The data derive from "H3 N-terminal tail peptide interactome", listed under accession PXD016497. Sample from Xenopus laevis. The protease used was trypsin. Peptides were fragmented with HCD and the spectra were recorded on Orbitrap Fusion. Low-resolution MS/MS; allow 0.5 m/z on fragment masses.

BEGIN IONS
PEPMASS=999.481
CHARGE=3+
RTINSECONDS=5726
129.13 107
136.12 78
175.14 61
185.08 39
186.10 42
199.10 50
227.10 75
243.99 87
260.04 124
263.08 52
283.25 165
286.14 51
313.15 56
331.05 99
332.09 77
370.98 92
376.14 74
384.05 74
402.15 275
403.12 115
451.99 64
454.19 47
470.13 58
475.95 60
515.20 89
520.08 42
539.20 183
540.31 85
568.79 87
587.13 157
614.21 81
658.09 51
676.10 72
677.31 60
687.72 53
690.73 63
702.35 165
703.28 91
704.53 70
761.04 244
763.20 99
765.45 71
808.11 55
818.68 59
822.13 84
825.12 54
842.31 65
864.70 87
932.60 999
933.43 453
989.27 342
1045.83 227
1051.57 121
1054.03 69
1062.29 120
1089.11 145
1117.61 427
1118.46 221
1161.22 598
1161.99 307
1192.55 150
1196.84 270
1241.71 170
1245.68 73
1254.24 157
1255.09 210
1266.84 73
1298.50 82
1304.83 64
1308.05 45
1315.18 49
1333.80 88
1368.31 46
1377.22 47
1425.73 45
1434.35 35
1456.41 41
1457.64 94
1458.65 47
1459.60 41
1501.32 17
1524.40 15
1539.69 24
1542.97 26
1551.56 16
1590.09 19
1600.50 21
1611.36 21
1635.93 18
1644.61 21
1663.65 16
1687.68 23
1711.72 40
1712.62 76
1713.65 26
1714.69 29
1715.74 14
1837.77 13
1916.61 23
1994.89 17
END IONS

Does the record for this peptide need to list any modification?
Yes, the peptide is modified: acetylation on the N-terminus.

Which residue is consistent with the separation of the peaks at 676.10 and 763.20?
The step is 87.10; serine (S) has residue mass 87.03 and matches it.

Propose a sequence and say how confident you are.
(ac)-SDSGTDASGSLIPMDLYDRVTAQGDKVR [99%]

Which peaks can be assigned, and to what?
932.60	y(16)++
1161.22	y(21)++
1117.61	y(20)++
989.27	y(17)++
402.15	y(3)
1196.84	y(22)++
761.04	y(13)++
1045.83	y(18)++
702.35	y(6)
1254.24	y(23)++
587.13	b(6)-H2O
1089.11	y(19)++
1062.29	b(20)++
763.20	b(8)
370.98	b(4)-H2O
703.28	y(6) iso1
1298.50	b(25)++
136.12	imm. Y
227.10	b(2)-H2O
676.10	b(7)
1304.83	y(24)++
175.14	y(1)
818.68	y(14)++
1434.35	y(27)++
1635.93	y(14)

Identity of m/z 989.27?
That peak, m/z 989.27, is y(17)++: the last 17 residues (IPMDLYDRVTAQGDKVR), charge 2+.